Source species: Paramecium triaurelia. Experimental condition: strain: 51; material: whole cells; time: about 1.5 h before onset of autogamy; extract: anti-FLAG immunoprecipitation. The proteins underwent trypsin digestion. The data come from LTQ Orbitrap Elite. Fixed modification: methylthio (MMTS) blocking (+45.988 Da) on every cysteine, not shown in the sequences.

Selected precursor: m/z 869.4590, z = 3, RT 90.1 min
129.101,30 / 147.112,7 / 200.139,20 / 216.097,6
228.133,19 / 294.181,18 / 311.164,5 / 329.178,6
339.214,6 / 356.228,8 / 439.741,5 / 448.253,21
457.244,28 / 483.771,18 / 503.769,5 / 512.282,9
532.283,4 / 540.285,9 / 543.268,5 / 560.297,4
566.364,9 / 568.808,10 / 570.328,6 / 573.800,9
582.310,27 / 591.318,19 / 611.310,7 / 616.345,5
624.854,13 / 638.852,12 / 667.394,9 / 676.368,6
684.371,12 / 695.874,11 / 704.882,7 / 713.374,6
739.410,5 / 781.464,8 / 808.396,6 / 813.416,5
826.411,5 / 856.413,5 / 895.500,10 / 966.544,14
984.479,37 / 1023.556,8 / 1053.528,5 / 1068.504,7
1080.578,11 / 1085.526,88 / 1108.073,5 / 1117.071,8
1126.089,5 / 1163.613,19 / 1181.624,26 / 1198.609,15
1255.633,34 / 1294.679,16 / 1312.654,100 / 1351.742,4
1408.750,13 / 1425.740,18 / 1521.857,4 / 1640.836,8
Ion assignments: none made
Possible identities: none found
Precursor neutral mass: 2605.355 Da